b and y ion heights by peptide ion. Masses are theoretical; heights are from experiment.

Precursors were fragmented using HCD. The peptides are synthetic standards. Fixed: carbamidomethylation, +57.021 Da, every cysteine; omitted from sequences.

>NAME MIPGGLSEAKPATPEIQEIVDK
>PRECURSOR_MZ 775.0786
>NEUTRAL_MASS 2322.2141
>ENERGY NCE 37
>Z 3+
147.113 ... 52 <y1> | 245.132 ... 33 <b2> | 262.140 ... 78 <y2> | 361.208 ... 50 <y3> | 474.292 ... 28 <y4> | 487.264 ... 10 <y8^2+> | 535.790 ... 28 <y9^2+> | 586.314 ... 7 <y10^2+> |
603.335 ... 24 <y5> | 627.332 ... 3 <b13^2+> | 670.359 ... 5 <y12^2+> | 731.393 ... 35 <y6> | 734.406 ... 4 <y13^2+> | 740.379 ... 58 <b15^2+> | 844.477 ... 35 <y7> | 877.962 ... 4 <y16^2+> |
925.472 ... 7 <b18^2+> | 973.520 ... 19 <y8> | 991.526 ... 21 <y19^2+> | 1031.548 ... 4 <b20^2+> | 1040.052 ... 7 <y20^2+> | 1070.573 ... 100 <y9> | 1152.608 ... 5 <b12> | 1171.620 ... 22 <y10> |
1242.658 ... 13 <y11> | 1339.710 ... 82 <y12> | 1467.805 ... 6 <y13>
END

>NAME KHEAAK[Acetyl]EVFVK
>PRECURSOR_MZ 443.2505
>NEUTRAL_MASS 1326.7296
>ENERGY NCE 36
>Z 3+
147.113 ... 100 <y1> | 197.128 ... 4 <y3^2+> | 233.624 ... 2 <b4^2+> | 246.181 ... 78 <y2> | 266.161 ... 27 <b2> | 354.195 ... 20 <b6^2+> | 393.250 ... 60 <y3> | 395.204 ... 17 <b3> |
418.717 ... 20 <b7^2+> | 466.241 ... 19 <b4> | 492.318 ... 22 <y4> | 537.278 ... 37 <b5> | 621.361 ... 20 <y5> | 707.383 ... 17 <b6> | 791.466 ... 7 <y6> | 836.426 ... 25 <b7> |
935.495 ... 12 <b8>
END

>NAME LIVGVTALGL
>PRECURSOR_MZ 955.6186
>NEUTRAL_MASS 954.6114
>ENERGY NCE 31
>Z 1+
132.102 ... 11 <y1> | 189.123 ... 13 <y2> | 227.175 ... 72 <b2> | 302.207 ... 32 <y3> | 326.244 ... 19 <b3> | 373.245 ... 9 <y4> | 383.265 ... 95 <b4> | 474.292 ... 16 <y5> |
482.334 ... 51 <b5> | 583.381 ... 25 <b6> | 654.419 ... 100 <b7> | 767.503 ... 14 <b8>
END

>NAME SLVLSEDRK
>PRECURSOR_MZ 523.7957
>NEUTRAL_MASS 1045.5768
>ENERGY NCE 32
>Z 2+
147.113 ... 1 <y1> | 201.123 ... 97 <b2> | 300.192 ... 42 <b3> | 303.214 ... 16 <y2> | 317.661 ... 4 <y5^2+> | 374.203 ... 13 <y6^2+> | 413.276 ... 2 <b4> | 418.241 ... 11 <y3> |
423.738 ... 27 <y7^2+> | 480.280 ... 4 <y8^2+> | 547.283 ... 12 <y4> | 634.315 ... 88 <y5> | 747.400 ... 100 <y6> | 846.468 ... 58 <y7>
END

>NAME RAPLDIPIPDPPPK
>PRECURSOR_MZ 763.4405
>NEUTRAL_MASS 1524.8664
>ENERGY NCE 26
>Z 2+
244.166 ... 2 <y2> | 341.218 ... 5 <y3> | 438.271 ... 100 <y4> | 553.309 ... 5 <b5> | 666.393 ... 1 <b6> | 763.435 ... 82 <y7> | 876.530 ... 3 <b8> | 973.583 ... 1 <b9> |
1088.610 ... 71 <b10>
END

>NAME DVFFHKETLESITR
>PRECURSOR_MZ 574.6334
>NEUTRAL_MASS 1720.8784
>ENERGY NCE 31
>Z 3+
175.119 ... 12 <y1> | 215.103 ... 42 <b2> | 276.167 ... 15 <y2> | 303.166 ... 1 <y5^2+> | 362.171 ... 13 <b3> | 389.251 ... 10 <y3> | 476.283 ... 62 <y4> | 502.745 ... 6 <b8^2+> |
538.801 ... 18 <y9^2+> | 559.287 ... 2 <b9^2+> | 605.325 ... 68 <y5> | 607.330 ... 90 <y10^2+> | 623.809 ... 2 <b10^2+> | 646.298 ... 3 <b5> | 680.865 ... 43 <y11^2+> | 718.409 ... 20 <y6> |
754.399 ... 100 <y12^2+> | 774.393 ... 4 <b6> | 819.457 ... 25 <y7> | 948.500 ... 36 <y8> | 1004.484 ... 4 <b8> | 1076.595 ... 32 <y9> | 1213.654 ... 3 <y10>
END

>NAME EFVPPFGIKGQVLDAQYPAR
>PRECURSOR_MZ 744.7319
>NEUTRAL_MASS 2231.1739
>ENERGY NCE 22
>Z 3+
277.118 ... 25 <b2> | 343.209 ... 4 <y3> | 376.187 ... 11 <b3> | 506.272 ... 4 <y4> | 634.331 ... 5 <y5> | 705.368 ... 5 <y6> | 758.418 ... 5 <y14^2+> | 820.395 ... 9 <y7> |
880.478 ... 16 <y16^2+> | 929.005 ... 100 <y17^2+> | 933.479 ... 5 <y8> | 978.539 ... 7 <y18^2+>
END

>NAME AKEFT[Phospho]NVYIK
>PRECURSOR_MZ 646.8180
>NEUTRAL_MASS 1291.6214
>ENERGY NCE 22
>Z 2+
147.113 ... 100 <y1> | 200.139 ... 76 <b2> | 260.197 ... 38 <y2> | 329.182 ... 26 <b3> | 423.260 ... 55 <y3> | 476.250 ... 25 <b4> | 517.223 ... 20 <b8^2+> | 611.299 ... 49 <y9^2+> |
636.372 ... 53 <y5> | 817.386 ... 15 <y6> | 870.376 ... 38 <b7> | 964.454 ... 31 <y7> | 1033.439 ... 62 <b8> | 1093.497 ... 75 <y8> | 1146.523 ... 93 <b9>
END

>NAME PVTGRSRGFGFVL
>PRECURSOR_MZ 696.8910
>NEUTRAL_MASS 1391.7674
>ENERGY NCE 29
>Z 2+
132.102 ... 15 <y1> | 197.128 ... 61 <b2> | 231.170 ... 37 <y2> | 298.176 ... 21 <b3> | 377.720 ... 18 <b7^2+> | 406.230 ... 6 <b8^2+> | 479.764 ... 9 <b9^2+> | 508.275 ... 18 <b10^2+> |
511.299 ... 21 <b5> | 548.307 ... 18 <y10^2+> | 581.809 ... 39 <b11^2+> | 582.329 ... 14 <y5> | 598.331 ... 6 <b6> | 598.830 ... 14 <y11^2+> | 631.344 ... 100 <b12^2+> | 639.350 ... 5 <y6> |
648.365 ... 16 <y12^2+> | 754.432 ... 19 <b7> | 795.451 ... 6 <y7> | 882.483 ... 25 <y8> | 1196.653 ... 4 <y11>
END